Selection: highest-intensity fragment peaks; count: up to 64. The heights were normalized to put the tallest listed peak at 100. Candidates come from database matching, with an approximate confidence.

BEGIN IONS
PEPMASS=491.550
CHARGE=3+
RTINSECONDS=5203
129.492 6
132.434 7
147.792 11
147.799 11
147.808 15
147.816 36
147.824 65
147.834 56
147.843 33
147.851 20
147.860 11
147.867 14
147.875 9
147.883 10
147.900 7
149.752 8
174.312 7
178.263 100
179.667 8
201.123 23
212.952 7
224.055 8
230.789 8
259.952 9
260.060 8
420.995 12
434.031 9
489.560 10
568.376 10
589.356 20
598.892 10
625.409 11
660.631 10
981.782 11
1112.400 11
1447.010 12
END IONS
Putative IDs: {"[Acetyl]-M[Oxidation]SC[Carbamidomethyl]GNEFVETLK": 0.60}
Observed mass: 1471.628 Da
Fragment matches: 589.356 (y5) | 1112.400 (b9)

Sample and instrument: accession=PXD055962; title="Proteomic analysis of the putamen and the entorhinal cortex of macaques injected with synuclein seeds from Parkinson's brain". Conditions of this sample: organism: Papio (baboon). The sample was digested using trypsin. Recorded with HCD fragmentation (instrument: Orbitrap Fusion Lumos).